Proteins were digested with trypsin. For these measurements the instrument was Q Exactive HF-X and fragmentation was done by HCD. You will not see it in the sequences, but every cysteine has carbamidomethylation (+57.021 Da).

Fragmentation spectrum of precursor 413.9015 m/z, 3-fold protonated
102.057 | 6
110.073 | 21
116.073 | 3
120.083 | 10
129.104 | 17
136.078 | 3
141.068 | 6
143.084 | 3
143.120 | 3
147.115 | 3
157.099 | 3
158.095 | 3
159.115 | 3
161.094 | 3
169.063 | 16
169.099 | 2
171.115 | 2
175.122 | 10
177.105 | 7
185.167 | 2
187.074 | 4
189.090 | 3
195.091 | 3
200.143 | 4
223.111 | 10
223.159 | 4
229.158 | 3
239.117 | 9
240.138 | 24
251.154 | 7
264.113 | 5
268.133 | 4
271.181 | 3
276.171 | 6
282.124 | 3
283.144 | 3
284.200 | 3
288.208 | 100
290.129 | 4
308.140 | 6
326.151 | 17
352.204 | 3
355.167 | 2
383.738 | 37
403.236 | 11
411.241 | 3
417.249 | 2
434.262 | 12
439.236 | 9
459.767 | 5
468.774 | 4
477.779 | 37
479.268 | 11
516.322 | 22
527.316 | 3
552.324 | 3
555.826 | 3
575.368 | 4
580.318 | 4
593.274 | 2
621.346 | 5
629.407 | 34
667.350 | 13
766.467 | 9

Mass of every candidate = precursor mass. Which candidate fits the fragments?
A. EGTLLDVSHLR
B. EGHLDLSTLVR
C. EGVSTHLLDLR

Chosen: C (EGVSTHLLDLR). Counting the matched b and y ions gives 5 for A, 4 for B and 12 for C.

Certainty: 99%
Peaks accounted for:
- a1, 102.057
- imm. H, 110.073
- int(GV-CO), 129.104
- int(GV), 157.099
- y1-NH3, 158.095
- int(ST-CO), 161.094
- b2-H2O, 169.063
- y1, 175.122
- b2, 187.074
- int(ST), 189.090
- int(HL-CO), 223.159
- int(TH), 239.117
- int(HL), 251.154
- b3-H2O, 268.133
- y2-NH3, 271.181
- y2, 288.208
- int(STH-H2O), 308.140
- int(STH), 326.151
- int(THL), 352.204
- b4-H2O, 355.167
- y6^2, 383.738
- y3, 403.236
- y7^2, 434.262
- int(STHL), 439.236
- y8-H2O^2, 468.774
- y8^2, 477.779
- int(HLLD), 479.268
- y4, 516.322
- y9^2, 527.316
- y10^2, 555.826
- b6-H2O, 593.274
- y5, 629.407
- y6, 766.467